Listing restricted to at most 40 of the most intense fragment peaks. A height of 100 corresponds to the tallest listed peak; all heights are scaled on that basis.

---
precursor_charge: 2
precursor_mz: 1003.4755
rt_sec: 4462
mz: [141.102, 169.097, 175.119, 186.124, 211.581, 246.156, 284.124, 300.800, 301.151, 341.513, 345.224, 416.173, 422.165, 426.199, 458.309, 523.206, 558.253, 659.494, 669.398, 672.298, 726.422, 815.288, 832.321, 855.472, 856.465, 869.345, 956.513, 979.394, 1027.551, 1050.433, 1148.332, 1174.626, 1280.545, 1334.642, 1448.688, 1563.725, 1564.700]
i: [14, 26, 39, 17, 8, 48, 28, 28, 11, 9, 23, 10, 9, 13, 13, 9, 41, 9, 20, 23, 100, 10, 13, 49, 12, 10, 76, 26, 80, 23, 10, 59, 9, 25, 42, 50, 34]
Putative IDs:
1. [Carbamidomethyl]-AADKDNC[Carbamidomethyl]FATEGPNLVAR, 55%
2. AADK[Carbamidomethyl]DNC[Carbamidomethyl]FATEGPNLVAR, 20%
Observed mass: 2004.936 Da
Annotation (first sequence): 175.119 is y1; 246.156 is y2; 345.224 is y3; 458.309 is y4; 669.398 is y6; 726.422 is y7; 855.472 is y8; 956.513 is y9; 1027.551 is y10; 1174.626 is y11; 1334.642 is y12; 1448.688 is y13; 1563.725 is y14; 558.253 is b5; 672.298 is b6; 832.321 is b7; 979.394 is b8; 1050.433 is b9; 1280.545 is b11; 426.199 is b4-NH3; 815.288 is b7-NH3; 284.124 is int. EGP

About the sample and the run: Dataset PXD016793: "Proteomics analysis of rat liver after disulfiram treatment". The material is from Rattus norvegicus. Sample conditions: strain: Sprague-Dawley; material: liver; treatment: disulfiram; dose: 100 mg/kg body weight; medium: standard diet; time: 12 weeks. Proteolytic enzyme: trypsin. Fragmentation: HCD; instrument: Q Exactive.